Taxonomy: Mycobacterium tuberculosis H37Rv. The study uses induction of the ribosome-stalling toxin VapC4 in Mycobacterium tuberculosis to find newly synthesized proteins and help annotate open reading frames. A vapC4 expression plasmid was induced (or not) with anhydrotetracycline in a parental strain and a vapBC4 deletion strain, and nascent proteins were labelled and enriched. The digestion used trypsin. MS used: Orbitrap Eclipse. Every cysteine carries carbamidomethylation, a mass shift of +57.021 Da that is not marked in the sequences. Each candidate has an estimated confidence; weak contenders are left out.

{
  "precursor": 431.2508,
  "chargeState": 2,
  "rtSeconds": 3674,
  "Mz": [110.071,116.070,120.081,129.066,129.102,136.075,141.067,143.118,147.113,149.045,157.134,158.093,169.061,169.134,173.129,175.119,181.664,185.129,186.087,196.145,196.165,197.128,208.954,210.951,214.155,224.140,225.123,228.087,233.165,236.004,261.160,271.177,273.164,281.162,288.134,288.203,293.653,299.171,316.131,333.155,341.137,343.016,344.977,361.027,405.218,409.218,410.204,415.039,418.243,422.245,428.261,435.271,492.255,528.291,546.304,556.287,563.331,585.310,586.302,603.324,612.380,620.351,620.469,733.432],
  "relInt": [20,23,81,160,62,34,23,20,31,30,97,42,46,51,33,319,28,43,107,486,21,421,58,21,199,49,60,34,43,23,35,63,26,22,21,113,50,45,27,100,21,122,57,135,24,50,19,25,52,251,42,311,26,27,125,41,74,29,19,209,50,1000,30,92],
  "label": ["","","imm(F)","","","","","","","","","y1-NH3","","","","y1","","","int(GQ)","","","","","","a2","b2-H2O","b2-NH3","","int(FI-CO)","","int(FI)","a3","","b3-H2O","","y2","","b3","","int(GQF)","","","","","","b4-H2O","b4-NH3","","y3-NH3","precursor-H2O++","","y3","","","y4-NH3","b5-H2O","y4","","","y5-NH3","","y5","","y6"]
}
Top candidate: QIGQFIR
Conf.: almost certain
Chemical formula: C39H64N12O10 | Calculated monoisotopic mass: 860.4868 Da | Precursor error: +0.2 ppm | Explained intensity: 58% | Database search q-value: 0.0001 | Source protein: Carboxylesterase/phospholipase LipF (lipF, O06350)